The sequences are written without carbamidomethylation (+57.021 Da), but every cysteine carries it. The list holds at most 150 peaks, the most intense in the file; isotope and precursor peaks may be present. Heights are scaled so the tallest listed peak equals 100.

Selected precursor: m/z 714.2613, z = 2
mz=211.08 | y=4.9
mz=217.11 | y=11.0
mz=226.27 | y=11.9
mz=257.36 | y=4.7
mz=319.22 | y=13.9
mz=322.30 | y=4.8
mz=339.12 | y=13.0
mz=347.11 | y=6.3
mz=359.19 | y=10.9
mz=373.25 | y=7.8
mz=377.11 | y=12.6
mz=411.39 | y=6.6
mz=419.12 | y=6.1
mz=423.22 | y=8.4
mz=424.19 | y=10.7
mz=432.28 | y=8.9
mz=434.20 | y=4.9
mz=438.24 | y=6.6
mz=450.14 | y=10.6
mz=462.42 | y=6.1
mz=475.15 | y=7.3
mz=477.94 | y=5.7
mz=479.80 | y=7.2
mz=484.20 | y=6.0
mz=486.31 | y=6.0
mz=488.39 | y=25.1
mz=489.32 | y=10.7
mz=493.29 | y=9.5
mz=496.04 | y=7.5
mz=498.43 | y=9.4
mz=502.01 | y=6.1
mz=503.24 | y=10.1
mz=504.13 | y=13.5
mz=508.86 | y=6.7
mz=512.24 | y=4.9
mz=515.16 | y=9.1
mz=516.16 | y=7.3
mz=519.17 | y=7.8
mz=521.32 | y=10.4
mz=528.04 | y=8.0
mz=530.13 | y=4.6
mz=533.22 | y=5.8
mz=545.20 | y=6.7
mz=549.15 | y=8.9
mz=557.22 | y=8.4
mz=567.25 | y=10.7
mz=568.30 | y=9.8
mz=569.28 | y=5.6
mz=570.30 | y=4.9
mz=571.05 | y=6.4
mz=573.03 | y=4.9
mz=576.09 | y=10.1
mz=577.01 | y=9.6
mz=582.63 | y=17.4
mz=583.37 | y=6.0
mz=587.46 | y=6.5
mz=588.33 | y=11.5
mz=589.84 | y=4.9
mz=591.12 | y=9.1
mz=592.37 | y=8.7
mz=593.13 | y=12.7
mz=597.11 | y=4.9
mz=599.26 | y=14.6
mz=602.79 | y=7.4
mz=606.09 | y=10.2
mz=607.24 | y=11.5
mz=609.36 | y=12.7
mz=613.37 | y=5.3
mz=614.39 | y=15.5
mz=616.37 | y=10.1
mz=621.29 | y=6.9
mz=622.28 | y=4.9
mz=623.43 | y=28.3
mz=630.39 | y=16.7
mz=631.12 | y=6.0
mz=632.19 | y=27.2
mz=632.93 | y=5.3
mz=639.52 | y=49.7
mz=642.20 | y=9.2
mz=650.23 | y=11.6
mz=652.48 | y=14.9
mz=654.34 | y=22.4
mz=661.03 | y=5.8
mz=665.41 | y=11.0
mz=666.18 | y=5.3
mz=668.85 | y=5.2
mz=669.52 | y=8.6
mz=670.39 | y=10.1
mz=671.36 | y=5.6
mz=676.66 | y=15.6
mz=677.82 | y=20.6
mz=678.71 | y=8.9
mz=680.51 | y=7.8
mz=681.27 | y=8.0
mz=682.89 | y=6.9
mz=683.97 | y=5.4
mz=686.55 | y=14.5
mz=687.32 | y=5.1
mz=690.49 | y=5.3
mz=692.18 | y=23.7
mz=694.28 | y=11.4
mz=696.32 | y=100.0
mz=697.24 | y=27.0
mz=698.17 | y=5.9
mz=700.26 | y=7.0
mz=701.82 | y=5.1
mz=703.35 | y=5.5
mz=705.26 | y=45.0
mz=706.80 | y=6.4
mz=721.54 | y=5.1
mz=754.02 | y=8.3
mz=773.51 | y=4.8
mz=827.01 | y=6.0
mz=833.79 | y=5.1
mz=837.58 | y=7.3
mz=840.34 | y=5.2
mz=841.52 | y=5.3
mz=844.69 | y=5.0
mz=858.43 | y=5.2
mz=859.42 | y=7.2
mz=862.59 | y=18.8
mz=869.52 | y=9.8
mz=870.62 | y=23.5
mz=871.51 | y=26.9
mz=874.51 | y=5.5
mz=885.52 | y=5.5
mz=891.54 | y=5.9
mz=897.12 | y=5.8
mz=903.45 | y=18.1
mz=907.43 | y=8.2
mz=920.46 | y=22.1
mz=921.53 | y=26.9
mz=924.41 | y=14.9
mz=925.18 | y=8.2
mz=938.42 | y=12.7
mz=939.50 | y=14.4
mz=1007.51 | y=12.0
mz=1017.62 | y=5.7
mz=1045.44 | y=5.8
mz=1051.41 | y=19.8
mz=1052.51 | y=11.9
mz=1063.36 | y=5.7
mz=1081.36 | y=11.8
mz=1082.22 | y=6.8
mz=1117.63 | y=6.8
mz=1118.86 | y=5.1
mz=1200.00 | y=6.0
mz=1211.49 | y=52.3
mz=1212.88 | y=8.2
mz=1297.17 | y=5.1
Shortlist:
1) CWDECRGSCPT, probability 99%
Modified residues: only the fixed ones; Molecular formula: C55H82N18O21S3; Precursor mass error: +1.1 ppm; Share of listed intensity explained: 16%; Bond coverage: 6 of 10; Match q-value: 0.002; From protein: IgGFc-binding protein (FCGBP, Q9Y6R7); Protein's organism: Homo sapiens; Neutral mass: 1426.508 Da; Order taken from the database: C1-W2, D3-E4, G7-S8, P10-T11
Peaks accounted for: y2 = 217.11, a2 = 319.22, y6++ = 339.12, b2 = 347.11, y3-H2O = 359.19, y3 = 377.11, a3 = 434.20, y5-H2O = 503.24, y5 = 521.32, b4 = 591.12, prec-H2O++ = 705.26, b6 = 907.43, b8 = 1051.41, b8 13C = 1052.51, y9-H2O = 1063.36, y9 = 1081.36, y9 13C = 1082.22, b9 = 1211.49

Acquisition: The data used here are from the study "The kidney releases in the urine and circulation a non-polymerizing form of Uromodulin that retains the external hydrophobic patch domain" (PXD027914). Sample species: Homo sapiens. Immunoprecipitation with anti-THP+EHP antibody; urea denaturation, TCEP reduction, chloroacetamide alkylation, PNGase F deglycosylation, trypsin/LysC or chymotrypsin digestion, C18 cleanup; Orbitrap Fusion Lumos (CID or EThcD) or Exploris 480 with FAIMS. Sample details: method: Orbitrap Fusion Lumos, chymotrypsin digest, CID. The peptides come from proteins digested with chymotrypsin. Which fragmentation method? CID. Low-resolution MS/MS; allow 0.5 m/z on fragment masses.